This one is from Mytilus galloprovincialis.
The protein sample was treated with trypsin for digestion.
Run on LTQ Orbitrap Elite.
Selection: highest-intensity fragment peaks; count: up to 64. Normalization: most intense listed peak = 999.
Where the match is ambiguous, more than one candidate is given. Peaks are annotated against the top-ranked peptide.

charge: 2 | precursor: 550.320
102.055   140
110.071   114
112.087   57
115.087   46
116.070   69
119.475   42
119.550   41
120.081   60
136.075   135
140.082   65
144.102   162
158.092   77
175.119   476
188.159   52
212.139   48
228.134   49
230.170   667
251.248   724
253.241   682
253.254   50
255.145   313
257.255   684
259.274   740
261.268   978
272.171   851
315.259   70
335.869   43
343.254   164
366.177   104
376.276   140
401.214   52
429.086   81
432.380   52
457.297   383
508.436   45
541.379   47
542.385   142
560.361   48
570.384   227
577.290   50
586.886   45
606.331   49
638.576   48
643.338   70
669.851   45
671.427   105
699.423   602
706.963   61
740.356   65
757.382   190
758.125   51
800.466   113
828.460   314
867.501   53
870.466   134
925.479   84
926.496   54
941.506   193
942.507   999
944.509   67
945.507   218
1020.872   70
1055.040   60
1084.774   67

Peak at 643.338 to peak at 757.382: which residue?
gap=114.044; residue=asparagine (N); residue mass=114.043

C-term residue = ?
Arginine, written R.

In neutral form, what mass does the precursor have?
1098.625 Da [(m/z − 1.00728) × 2].

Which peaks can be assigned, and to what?
175.119 is y1, 272.171 is y2, 401.214 is y3, 643.338 is y5, 757.382 is y6, 343.254 is b1, 457.297 is b2, 570.384 is b3, 699.423 is b4, 828.460 is b5, 158.092 is y1-NH3, 255.145 is y2-NH3, 740.356 is y6-NH3, 315.259 is a1, 542.385 is a3, 671.427 is a4, 800.466 is a5, 102.055 is immonium E, 112.087 is immonium R-NH3, 230.170 is tag ion

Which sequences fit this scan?
[TMT6plex]-INLEEPR
Chance of being right: 0.99

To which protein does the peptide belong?
Uncharacterized protein (MGAL_10B058650, A0A8B6FVL8), residues 7 to 13.